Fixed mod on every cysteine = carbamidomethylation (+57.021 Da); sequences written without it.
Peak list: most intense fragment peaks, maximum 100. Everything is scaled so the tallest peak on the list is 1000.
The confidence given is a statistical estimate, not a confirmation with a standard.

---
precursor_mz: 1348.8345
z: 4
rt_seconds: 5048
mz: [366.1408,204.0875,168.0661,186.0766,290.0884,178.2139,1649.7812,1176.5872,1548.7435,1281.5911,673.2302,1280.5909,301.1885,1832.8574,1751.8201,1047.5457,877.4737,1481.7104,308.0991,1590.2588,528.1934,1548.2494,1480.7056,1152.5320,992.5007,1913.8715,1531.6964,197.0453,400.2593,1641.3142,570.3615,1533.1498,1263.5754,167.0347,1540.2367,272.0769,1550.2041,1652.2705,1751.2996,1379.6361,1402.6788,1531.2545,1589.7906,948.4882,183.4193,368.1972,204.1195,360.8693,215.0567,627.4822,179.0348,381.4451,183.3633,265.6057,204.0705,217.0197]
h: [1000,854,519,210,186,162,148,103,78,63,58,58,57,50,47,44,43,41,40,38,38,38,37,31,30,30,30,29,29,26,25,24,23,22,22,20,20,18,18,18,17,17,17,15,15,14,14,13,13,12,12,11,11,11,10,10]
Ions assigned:
- y3 +GPK, 301.1885
- y4 +V, 400.2593
- y6 +GI, 570.3615
- y9 +SGY, 877.4737
- y10 +D, 992.5007
- y11 +C, 1152.5320
- y12 +Q, 1280.5909
- y14 +TV, 1480.7056
- b8, 948.4882
- b9 +V, 1047.5457
- b10 +E, 1176.5872
- b12 +PE, 1402.6788
- b22^2, 1263.5754
- oxonium HexNAc-2H2O, 168.0661
- oxonium HexNAc-H2O, 186.0766
- oxonium HexNAc, 204.0875
- oxonium NeuGc-H2O, 290.0884
- oxonium NeuGc, 308.0991
- oxonium HexHexNAc, 366.1408
- oxonium Hex2HexNAc, 528.1934
- Y0^2, 1548.2494
- Y1^2, 1649.7812
- y12 isotope, 1281.5911
- y14 isotope, 1481.7104
- Y0^2 isotope, 1548.7435
Leading candidate: LSVDKNQYVEPEN(+2294.80)VTVQCDSGYGIVGPK isolated at M+2 90%
Modified residues: an N-glycan of composition HexNAc5Hex6NeuGc1 on N13; Molecular formula: C221H353N41O111S; Monoisotopic mass: 5389.2959 Da; Bonds covered: 12 of 27; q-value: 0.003; Neutral mass: 5391.309 Da (M+2 peak)

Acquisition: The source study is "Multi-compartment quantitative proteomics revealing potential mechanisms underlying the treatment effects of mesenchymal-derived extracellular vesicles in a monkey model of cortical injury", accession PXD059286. Taxon: Macaca mulatta. Sample conditions: material: depleted plasma; health: cortical injury of primary motor cortex; time: 14 days after injury (before second infusion). Proteins were digested with trypsin. MS2 spectra: HCD, acquired on Orbitrap Fusion Lumos.